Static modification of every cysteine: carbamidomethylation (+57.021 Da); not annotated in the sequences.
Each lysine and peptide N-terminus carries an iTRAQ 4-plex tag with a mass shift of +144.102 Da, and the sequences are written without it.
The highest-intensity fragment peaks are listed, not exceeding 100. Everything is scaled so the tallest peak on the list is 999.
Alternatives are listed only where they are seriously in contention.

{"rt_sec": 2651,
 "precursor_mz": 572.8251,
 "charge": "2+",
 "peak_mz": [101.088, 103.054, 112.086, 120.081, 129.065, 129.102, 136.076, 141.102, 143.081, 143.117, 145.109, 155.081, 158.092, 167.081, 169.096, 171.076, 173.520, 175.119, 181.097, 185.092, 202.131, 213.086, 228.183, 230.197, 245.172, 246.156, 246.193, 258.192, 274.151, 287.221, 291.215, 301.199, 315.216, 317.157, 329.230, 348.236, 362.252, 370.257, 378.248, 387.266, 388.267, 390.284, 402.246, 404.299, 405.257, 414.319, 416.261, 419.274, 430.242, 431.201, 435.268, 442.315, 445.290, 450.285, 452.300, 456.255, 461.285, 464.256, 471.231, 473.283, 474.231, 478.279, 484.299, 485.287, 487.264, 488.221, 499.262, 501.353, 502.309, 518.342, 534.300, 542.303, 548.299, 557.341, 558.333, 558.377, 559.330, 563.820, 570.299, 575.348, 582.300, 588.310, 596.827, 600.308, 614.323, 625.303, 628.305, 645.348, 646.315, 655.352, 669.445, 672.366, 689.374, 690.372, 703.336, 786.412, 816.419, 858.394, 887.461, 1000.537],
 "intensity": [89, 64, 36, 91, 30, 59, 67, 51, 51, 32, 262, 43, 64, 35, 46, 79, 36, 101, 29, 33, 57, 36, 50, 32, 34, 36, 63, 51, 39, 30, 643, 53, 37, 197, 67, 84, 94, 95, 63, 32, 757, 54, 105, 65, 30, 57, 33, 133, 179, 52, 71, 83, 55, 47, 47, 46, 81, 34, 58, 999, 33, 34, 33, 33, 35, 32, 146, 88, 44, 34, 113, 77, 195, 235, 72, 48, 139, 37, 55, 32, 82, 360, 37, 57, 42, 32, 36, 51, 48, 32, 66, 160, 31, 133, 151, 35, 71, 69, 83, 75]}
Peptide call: LALDN(deam)GGLAR (0.99)
Modified residues: deamidation on N5
Molecular formula: C46[13C]3H85N14[15N]O16
Monoisotopic mass: 1143.6370 Da
Explained intensity: 32%
Source protein: Inter-alpha-trypsin inhibitor heavy chain H4 (ITIH4, Q14624)
Precursor neutral mass: 1143.636 Da
Order taken from the database: none
Fragment matches: 175.119 (y1), 246.156 (y2), 416.261 (y4), 473.283 (y5), 588.310 (y6), 703.336 (y7), 816.419 (y8), 887.461 (y9), 258.192 (b1), 329.230 (b2), 442.315 (b3), 557.341 (b4), 672.366 (b5), 786.412 (b7), 158.092 (y1-NH3), 456.255 (y5-NH3), 230.197 (a1), 414.319 (a3), 563.820 (precursor-H2O²⁺), 112.086 (imm R-NH3), 145.109 (intact tag)

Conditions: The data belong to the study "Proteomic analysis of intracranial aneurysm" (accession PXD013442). Sampled organism(s): Homo sapiens. Sample details: material: brain vessel tissue; groups in itraq mix: control and three intracranial aneurysm subgroups (pooled). Cleavage enzyme: trypsin. The spectra come from LTQ Orbitrap, and fragmentation was by HCD.